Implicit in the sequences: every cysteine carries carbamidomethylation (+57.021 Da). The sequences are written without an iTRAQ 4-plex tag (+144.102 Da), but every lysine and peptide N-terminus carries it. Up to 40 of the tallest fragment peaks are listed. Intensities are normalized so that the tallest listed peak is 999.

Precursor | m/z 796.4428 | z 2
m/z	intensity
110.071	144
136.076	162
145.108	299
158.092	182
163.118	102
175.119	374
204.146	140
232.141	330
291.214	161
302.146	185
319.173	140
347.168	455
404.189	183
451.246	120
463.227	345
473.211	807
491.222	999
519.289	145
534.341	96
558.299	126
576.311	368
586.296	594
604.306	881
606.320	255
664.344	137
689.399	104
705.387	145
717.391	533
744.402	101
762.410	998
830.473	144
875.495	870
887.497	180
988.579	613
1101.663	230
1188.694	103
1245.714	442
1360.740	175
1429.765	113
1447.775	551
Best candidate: SDGSLLLGVSSLSGR, secure, 99%
Modifications: only the fixed ones
Elemental formula: C64[13C]3H118N19[15N]O24
Error: +0.7 ppm
Matched intensity: 87%
Cleavages seen: 13 of 14
Protein: Methylosome protein WDR77 (Wdr77, Q99J09)
Protein positions: 38-52
Taxon: Mus musculus
Observed mass: 1590.871 Da
Order taken from the database: S11-L12
Matched peaks:
110.071	144	unassigned
136.076	162	unassigned
145.108	299	intact tag
158.092	182	y_1-NH3
163.118	102	unassigned
175.119	374	y_1
204.146	140	a_1
232.141	330	b_1
291.214	161	unassigned
302.146	185	y_3-NH3
319.173	140	y_3
347.168	455	b_2
404.189	183	b_3
451.246	120	unassigned
463.227	345	a_4
473.211	807	b_4-H2O
491.222	999	b_4
519.289	145	y_5
534.341	96	unassigned
558.299	126	unassigned
576.311	368	a_5
586.296	594	b_5-H2O
604.306	881	b_5
606.320	255	y_6
664.344	137	unassigned
689.399	104	a_6
705.387	145	y_7
717.391	533	b_6
744.402	101	y_8-H2O
762.410	998	y_8
830.473	144	b_7
875.495	870	y_9
887.497	180	b_8
988.579	613	y_10
1101.663	230	y_11
1188.694	103	y_12
1245.714	442	y_13
1360.740	175	b_13
1429.765	113	unassigned
1447.775	551	unassigned

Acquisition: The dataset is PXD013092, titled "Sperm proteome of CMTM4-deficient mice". The sample comes from Mus musculus. Sample conditions: material: sperm; itraq mix: Cmtm4 knockout and wild type. Enzymatic digestion was performed using trypsin. Run on Q Exactive.